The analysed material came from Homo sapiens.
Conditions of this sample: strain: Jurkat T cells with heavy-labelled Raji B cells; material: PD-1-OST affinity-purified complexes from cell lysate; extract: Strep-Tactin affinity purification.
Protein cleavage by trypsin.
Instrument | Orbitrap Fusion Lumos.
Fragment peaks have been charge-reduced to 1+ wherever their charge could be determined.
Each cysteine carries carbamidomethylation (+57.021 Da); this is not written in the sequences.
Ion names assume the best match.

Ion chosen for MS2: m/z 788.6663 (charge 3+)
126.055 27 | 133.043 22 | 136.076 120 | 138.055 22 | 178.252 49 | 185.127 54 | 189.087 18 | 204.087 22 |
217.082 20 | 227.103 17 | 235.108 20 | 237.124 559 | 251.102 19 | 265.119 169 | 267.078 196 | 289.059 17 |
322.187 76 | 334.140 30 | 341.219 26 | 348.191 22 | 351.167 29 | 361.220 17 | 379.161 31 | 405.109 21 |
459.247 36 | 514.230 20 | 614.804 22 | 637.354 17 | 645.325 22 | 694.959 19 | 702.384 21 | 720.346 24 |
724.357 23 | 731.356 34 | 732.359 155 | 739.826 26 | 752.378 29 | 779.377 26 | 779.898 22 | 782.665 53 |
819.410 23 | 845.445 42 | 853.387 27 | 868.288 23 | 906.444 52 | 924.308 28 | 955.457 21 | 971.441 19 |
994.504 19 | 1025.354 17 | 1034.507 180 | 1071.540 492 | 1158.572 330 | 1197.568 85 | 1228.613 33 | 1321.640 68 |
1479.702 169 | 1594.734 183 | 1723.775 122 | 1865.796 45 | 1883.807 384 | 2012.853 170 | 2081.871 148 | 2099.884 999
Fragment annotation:
mz,ion
2099.884,y(17)
237.124,a(2)
1071.540,y(8)
1883.807,y(15)
1158.572,y(9)
1594.734,y(13)
2012.853,y(16)
265.119,b(2)
1479.702,y(12)
732.359,y(5)
2081.871,y(17)-18
1723.775,y(14)
136.076,imm(Y)
322.187,y(2)
1321.640,y(10)
185.127,y(1)
782.665,parent-18^3
1865.796,y(15)-18
845.445,y(6)
459.247,y(3)
731.356,y(12)-18^2
334.140,b(3)-18
924.308,b(8)-18
853.387,y(14)-18^2
133.043,imm(C(cam))
645.325,y(4)
405.109,int(CED)
217.082,int(SE)
251.102,int(YS)
189.087,int(SE-28)
227.103,int(PE)
1025.354,b(9)-18
Sequence: TYSECEDGTYSPEISWHHR[+10.0083], 0.99
Calculated mass: 2362.9788 Da | Share of listed intensity explained: 80% | Protein match: Phosphatidylserine synthase 1 (PTDSS1, P48651) | Organism: Homo sapiens | Neutral mass: 2362.977 Da | Stretches of unproven order: T1-Y2, G8-T9, P12-E13